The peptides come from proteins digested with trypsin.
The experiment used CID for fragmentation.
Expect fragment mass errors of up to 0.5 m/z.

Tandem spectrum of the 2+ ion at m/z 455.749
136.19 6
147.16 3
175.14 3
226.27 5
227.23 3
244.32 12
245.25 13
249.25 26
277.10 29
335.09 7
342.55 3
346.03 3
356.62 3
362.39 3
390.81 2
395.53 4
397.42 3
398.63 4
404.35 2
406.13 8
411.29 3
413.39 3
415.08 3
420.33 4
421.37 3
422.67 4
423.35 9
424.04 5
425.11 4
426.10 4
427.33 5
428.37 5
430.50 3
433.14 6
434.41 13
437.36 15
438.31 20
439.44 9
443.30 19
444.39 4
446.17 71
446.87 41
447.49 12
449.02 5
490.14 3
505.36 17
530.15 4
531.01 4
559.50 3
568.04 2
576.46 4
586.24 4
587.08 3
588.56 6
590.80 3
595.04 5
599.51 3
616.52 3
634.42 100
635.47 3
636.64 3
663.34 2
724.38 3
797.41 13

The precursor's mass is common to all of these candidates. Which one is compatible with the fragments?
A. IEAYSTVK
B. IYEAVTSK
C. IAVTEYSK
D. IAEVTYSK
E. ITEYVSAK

Choice B (IYEAVTSK). The matched b and y ions number 4 for A, 9 for B, 3 for C, 5 for D and 3 for E.

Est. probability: 99%
Explained peaks: imm. Y 136.19 | y1 147.16 | y5-H2O²⁺ 244.32 | a2 249.25 | b2 277.10 | y3 335.09 | b3 406.13 | y4 434.41 | precursor-H2O²⁺ 446.87 | y5 505.36 | y6 634.42 | y6 M+1 635.47 | y7 797.41